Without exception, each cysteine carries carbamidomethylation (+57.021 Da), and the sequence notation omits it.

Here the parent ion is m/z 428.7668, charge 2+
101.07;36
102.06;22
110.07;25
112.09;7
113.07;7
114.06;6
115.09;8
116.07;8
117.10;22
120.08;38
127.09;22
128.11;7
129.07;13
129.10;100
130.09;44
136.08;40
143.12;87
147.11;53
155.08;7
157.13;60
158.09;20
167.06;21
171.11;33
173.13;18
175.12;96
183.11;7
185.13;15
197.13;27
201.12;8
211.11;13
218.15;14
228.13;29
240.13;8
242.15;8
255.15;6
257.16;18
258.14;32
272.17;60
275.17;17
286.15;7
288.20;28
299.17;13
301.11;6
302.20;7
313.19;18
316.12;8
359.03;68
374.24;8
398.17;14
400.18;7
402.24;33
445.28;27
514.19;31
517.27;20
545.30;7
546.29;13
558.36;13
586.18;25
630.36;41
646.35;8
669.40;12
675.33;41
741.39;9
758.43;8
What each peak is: y1 = 147.11 | y2 = 275.17 | y3 = 374.24 | y4 = 445.28 | y5 = 558.36 | b2 = 171.11 | b3 = 299.17 | y1-H2O = 129.10 | y1-NH3 = 130.09 | y2-H2O = 257.16 | y2-NH3 = 258.14 | a2 = 143.12 | int QLA = 313.19 | immonium Q = 101.07
Candidate peptides:
  AVQLAVQK, probability 99%
Elemental formula: C38H69N11O11; Theoretical neutral mass: 855.5178 Da; From protein: Branched-chain-amino-acid aminotransferase (PTTT1_LOCUS39446, A0A8J9TU29); Precursor neutral mass: 855.519 Da; Order not shown by the fragments: A1-V2

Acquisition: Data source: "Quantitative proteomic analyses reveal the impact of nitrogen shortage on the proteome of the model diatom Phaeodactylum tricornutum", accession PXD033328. The sample was obtained from Phaeodactylum tricornutum. Recorded for this sample: strain: Pt1 CCMP2561; material: cells; time: 7 days. Cleaved with trypsin. Instrument: Q Exactive HF; fragmentation: HCD.